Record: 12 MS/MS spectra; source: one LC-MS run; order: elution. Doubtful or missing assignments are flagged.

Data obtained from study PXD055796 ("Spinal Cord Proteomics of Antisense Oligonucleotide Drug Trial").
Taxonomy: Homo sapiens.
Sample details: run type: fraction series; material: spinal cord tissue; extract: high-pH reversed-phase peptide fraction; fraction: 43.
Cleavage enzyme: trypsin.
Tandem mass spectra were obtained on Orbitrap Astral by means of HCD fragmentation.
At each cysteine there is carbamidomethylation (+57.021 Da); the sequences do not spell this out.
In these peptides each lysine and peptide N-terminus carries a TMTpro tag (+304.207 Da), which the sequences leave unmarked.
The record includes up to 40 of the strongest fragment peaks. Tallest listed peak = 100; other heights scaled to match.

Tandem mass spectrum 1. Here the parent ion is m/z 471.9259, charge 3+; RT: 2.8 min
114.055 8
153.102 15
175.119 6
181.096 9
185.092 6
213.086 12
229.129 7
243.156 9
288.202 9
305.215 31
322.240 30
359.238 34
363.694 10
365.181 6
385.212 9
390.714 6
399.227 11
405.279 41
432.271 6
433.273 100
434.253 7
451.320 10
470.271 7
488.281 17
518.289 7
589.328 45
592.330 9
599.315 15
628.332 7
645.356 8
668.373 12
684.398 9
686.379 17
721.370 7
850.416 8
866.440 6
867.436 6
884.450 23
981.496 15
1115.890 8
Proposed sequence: QPDT[Dehydrated]PTELRA (prob. 90%)
Matched peaks: T[Dehydrated]P-CO internal = 153.102 | T[Dehydrated]P internal = 181.096 | PD-CO internal = 185.092 | PD internal = 213.086 | y2-NH3 = 229.129 | cleaved tag = 305.215 | y3 = 359.238 | y7²⁺ = 385.212 | a1 = 405.279 | b1 = 433.273 | y4-H2O = 470.271 | y4 = 488.281 | y5 = 589.328 | b3-NH3 = 628.332 | b3 = 645.356 | y6-H2O = 668.373 | y6 = 686.379 | y8-H2O = 866.440 | y8-H2O iso1 = 867.436 | y8 = 884.450 | y9 = 981.496

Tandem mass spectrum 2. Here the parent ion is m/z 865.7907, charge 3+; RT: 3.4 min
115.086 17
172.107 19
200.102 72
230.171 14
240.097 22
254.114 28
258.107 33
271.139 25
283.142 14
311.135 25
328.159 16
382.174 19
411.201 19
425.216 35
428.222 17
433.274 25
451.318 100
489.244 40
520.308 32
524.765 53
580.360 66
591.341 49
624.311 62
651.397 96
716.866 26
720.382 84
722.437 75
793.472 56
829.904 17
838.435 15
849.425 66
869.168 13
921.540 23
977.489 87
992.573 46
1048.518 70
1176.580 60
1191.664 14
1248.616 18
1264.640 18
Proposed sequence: QSAEEQAQARAQ[Deamidated]AQAAAEK (prob. 40%) / QSAEEQAQ[Deamidated]ARAQAQAAAEK (prob. 30%) / QSAEEQAQARAQAQAAAEK with an M+1 precursor (prob. 15%)
Either deamidation, or the instrument picked a heavier isotope.
Matched peaks, assuming the first: QA-CO internal = 172.107 | QA internal = 200.102 | EQ-H2O internal = 240.097 | EQ internal = 258.107 | AQA internal = 271.139 | QAQ internal = 328.159 | ARAQ[Deamidated] internal = 428.222 | b1 = 433.274 | y1 = 451.318 | b2 = 520.308 | y2 = 580.360 | b3 = 591.341 | y3 = 651.397 | b4 = 720.382 | y4 = 722.437 | y5 = 793.472 | b5 = 849.425 | y6 = 921.540 | b6 = 977.489 | y7 = 992.573 | b7 = 1048.518 | b8 = 1176.580

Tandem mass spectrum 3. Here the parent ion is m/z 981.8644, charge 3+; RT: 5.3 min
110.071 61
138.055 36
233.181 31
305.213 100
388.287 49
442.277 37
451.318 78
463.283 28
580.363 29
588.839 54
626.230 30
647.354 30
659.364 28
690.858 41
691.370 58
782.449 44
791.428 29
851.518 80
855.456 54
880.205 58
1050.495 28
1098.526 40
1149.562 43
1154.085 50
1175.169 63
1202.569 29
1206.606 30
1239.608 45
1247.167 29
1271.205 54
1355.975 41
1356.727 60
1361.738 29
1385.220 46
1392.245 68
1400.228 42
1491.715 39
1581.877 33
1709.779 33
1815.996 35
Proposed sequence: EDAAEETVKPGPEEGTLEK with an M+2 precursor (prob. 85%)
Matched peaks: cleaved tag = 305.213 | y1 = 451.318 | y2 = 580.363 | b4 = 691.370 | b9²⁺ = 791.428 | y5 = 851.518 | b7 = 1050.495 | b8 = 1149.562 | b9 = 1581.877 | b12-NH3 = 1815.996

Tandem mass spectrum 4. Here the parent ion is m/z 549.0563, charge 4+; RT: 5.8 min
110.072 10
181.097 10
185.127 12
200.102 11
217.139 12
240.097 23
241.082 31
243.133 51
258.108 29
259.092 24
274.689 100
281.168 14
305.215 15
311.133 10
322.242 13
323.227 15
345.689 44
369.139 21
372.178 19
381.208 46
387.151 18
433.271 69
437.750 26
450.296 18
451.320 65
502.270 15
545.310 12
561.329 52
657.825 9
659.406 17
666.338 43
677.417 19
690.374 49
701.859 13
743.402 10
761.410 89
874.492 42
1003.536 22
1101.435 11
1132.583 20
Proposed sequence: QQEALEEQAALEPK with an M+1 precursor (prob. 99%)
Matched peaks: AL internal = 185.127 | QA internal = 200.102 | QE-H2O internal = 240.097 | EE-H2O internal = 241.082 | LE internal = 243.133 | QE internal = 258.108 | EE internal = 259.092 | y2²⁺ = 274.689 | cleaved tag = 305.215 | EEQ-H2O internal = 369.139 | LEE internal = 372.178 | EEQ internal = 387.151 | b1 = 433.271 | y1 = 451.320 | b2 = 561.329 | y3-H2O = 659.406 | y3 = 677.417 | b3 = 690.374 | b4-H2O = 743.402 | b4 = 761.410 | b5 = 874.492 | b6 = 1003.536 | b7 = 1132.583

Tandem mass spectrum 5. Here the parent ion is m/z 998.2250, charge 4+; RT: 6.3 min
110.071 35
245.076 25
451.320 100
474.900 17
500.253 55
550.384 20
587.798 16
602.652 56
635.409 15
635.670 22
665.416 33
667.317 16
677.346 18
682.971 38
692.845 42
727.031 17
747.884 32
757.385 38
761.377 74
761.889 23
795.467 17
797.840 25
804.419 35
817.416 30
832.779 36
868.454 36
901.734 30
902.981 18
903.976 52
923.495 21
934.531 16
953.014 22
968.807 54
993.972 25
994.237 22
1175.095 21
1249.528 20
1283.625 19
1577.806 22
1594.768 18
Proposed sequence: CGSGPVHISGQHLVAVEEDAESEDEEEEDVK with an M+1 precursor (prob. 90%)
Matched peaks: H immonium = 110.071 | y1 = 451.320 | b7²⁺ = 500.253 | y2 = 550.384 | y3 = 665.416 | b11²⁺ = 692.845 | b12²⁺ = 761.377 | b15²⁺ = 902.981 | y5 = 923.495

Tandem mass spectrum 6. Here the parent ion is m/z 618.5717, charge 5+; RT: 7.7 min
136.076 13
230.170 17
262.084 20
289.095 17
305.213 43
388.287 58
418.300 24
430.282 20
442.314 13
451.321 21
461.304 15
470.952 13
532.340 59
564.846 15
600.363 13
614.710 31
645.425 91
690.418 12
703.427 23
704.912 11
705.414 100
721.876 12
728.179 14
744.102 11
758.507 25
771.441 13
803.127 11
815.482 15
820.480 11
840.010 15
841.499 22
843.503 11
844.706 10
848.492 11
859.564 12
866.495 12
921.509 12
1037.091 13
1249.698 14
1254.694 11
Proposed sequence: LNLLTCQVKPNAEDKK with an M+1 precursor (prob. 99%)
Matched peaks: TC internal = 262.084 | CQ internal = 289.095 | cleaved tag = 305.213 | b1 = 418.300 | y2²⁺ = 442.314 | y1 = 451.321 | b2 = 532.340 | y8³⁺ = 614.710 | b3 = 645.425 | y10³⁺ = 690.418 | y7²⁺ = 705.414 | b4 = 758.507 | b9²⁺ = 840.010 | b5 = 859.564 | b13-NH3²⁺ = 1037.091

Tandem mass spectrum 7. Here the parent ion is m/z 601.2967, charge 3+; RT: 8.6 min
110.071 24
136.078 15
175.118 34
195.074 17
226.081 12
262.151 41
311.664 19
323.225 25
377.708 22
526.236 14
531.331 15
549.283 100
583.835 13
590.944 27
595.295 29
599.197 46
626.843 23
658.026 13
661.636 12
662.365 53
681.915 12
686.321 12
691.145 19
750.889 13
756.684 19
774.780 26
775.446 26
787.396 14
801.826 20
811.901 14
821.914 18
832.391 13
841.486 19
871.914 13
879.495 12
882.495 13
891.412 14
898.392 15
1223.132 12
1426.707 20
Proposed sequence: EDILENQFMDSR with an M+1 precursor (prob. 70%)
Matched peaks: y1 = 175.118 | y2 = 262.151 | b2 = 549.283 | b3 = 662.365 | b4 = 775.446

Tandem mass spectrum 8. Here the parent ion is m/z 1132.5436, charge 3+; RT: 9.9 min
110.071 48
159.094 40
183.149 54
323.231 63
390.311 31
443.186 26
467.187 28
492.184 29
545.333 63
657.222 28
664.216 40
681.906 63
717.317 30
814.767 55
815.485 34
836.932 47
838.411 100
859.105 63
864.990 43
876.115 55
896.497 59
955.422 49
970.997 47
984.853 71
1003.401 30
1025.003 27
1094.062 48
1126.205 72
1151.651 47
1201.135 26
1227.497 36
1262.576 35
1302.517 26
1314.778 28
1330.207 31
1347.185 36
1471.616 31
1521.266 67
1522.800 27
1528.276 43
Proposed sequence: ESSETPDQFMTADETRN[Deamidated]LQNVDMK (prob. 35%) / ESSETPDQFMTADETRNLQN[Deamidated]VDMK (prob. 15%)
Matched peaks, assuming the first: b5 = 838.411 | y7 = 1151.651

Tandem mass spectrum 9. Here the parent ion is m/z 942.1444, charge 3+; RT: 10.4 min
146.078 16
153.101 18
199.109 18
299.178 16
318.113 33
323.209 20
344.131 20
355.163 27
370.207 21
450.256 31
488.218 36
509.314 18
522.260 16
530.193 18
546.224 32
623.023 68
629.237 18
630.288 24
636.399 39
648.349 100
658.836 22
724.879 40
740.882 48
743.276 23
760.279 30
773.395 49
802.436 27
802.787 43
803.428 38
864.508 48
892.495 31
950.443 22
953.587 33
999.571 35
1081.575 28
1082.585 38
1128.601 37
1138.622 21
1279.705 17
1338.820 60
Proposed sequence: DLDPGPVTTEDTPMDAIDANK with an M+1 precursor (prob. 60%)
Matched peaks: y3 = 636.399 | b3 = 648.349 | b5 = 802.436 | y5 = 864.508 | b8-H2O = 1081.575 | b8-H2O iso1 = 1082.585

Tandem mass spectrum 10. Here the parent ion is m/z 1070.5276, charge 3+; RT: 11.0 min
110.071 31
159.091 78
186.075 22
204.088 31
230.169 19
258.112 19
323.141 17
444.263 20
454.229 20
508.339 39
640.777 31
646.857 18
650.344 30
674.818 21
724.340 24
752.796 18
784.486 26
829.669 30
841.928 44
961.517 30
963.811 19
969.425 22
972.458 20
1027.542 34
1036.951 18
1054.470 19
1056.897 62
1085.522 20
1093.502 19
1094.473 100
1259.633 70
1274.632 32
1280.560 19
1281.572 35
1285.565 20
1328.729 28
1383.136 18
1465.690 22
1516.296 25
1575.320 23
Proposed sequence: DTEDEEAWIQETEPSATSTYLGK with an M+1 precursor (prob. 85%)
Matched peaks: W immonium = 159.091 | y2 = 508.339 | y4 = 784.486 | b7 = 1094.473 | b8 = 1280.560 | b8 iso1 = 1281.572 | y10 = 1328.729

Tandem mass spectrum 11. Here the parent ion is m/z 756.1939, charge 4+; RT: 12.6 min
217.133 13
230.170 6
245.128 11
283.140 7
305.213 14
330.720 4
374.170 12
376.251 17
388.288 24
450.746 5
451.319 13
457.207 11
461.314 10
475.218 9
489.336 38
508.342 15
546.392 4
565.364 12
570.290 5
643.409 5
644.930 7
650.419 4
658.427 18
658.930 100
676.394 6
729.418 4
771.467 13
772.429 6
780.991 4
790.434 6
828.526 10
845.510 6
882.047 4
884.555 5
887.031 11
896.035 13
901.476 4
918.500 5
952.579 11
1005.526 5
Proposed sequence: ALPGQLKPFETLLSQN[Ammonia-loss]QGGK (prob. 45%) / ALPGQLKPFETLLSQNQ[Ammonia-loss]GGK (prob. 25%) / ALPGQLKPFETLLSQ[Ammonia-loss]NQGGK (prob. 5%)
The doubt is over which residue is modified.
Matched peaks, assuming the first: PF-CO internal = 217.133 | PF internal = 245.128 | PGQ internal = 283.140 | cleaved tag = 305.213 | PFE internal = 374.170 | b1 = 376.251 | y1 = 451.319 | PFET internal = 475.218 | b2 = 489.336 | y2 = 508.342 | LK internal = 546.392 | y3 = 565.364 | b4 = 643.409 | b7-NH3²⁺ = 650.419 | b7²⁺ = 658.930 | y4-NH3 = 676.394 | b5 = 771.467 | b9²⁺ = 780.991 | y5 = 790.434 | PGQLK internal = 828.526 | b10²⁺ = 845.510 | b6 = 884.555 | b11-H2O²⁺ = 887.031 | b11²⁺ = 896.035 | y6-NH3 = 901.476 | y6 = 918.500 | b12²⁺ = 952.579 | y7 = 1005.526

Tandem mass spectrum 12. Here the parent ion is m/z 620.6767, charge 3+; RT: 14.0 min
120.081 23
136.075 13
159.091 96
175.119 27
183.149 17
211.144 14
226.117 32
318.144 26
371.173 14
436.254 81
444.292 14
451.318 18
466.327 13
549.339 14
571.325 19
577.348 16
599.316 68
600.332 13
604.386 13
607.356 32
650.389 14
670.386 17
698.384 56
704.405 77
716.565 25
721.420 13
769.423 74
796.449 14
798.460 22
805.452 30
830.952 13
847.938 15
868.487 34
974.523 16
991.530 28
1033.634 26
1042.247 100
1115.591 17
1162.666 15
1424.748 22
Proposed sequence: MYVAVWTPYGVLR with an M+1 precursor (prob. 99%)
Matched peaks: Y immonium = 136.075 | W immonium = 159.091 | y1 = 175.119 | PYG internal = 318.144 | b1 = 436.254 | y4 = 444.292 | a2 = 571.325 | b2 = 599.316 | y5 = 607.356 | a3 = 670.386 | b3 = 698.384 | y6 = 704.405 | b4 = 769.423 | y7 = 805.452 | b5 = 868.487 | y8 = 991.530